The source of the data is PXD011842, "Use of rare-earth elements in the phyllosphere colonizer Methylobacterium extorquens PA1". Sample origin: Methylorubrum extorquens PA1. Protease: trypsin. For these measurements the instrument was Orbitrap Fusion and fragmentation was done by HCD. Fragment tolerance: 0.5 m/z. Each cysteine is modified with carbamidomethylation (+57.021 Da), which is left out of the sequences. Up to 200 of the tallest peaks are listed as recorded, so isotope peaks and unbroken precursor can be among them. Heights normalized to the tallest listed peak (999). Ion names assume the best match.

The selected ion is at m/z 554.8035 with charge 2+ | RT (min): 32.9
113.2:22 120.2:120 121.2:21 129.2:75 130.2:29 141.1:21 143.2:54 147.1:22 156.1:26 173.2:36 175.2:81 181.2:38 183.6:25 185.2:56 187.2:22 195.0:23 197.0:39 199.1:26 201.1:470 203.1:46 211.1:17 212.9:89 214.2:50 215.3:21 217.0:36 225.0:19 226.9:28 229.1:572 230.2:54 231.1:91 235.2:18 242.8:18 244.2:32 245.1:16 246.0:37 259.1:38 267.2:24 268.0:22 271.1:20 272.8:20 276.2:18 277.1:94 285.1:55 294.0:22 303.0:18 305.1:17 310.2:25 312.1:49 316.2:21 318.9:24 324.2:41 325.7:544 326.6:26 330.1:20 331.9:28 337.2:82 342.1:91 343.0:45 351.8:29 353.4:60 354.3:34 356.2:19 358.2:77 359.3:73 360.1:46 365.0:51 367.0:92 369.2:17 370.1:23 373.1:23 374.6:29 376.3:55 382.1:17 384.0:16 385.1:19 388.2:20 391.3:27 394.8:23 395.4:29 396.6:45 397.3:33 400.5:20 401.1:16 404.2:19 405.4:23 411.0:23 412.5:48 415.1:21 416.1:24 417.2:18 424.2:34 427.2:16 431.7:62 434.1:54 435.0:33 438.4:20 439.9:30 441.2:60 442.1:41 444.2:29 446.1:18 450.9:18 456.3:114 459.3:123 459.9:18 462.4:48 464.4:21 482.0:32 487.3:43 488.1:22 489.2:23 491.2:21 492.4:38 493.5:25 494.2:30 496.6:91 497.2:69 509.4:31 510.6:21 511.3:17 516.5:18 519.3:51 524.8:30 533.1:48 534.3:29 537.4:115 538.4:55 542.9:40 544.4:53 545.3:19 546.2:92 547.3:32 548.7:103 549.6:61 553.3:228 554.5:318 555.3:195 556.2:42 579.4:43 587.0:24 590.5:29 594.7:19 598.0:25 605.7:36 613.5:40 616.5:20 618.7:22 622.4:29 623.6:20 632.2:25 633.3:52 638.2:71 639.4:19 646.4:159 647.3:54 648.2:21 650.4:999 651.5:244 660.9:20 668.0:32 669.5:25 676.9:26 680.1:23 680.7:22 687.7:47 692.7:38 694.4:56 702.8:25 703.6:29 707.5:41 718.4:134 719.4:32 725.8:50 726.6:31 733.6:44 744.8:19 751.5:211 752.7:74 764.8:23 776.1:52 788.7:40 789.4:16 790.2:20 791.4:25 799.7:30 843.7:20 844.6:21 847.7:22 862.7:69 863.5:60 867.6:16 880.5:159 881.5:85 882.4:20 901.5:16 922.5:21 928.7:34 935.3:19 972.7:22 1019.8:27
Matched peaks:
m/z 175.2: y1
m/z 201.1: a2
m/z 229.1: b2
m/z 277.1: y5++
m/z 325.7: y6++
m/z 358.2: b3
m/z 456.3: y4
m/z 459.3: b4
m/z 546.2: p-H2O++
m/z 650.4: y6
m/z 651.5: y6 isotope
m/z 751.5: y7
m/z 752.7: y7 isotope
m/z 880.5: y8
m/z 881.5: y8 isotope
Peptide candidates: {"VEETPPPIAR": "99%"}
Modifications: none
Formula: C49H81N13O16
Calculated mass: 1107.5924 Da
Error: +0.0 ppm
Matched intensity: 35%
Bonds covered: 6 of 9
Measured neutral mass: 1107.592 Da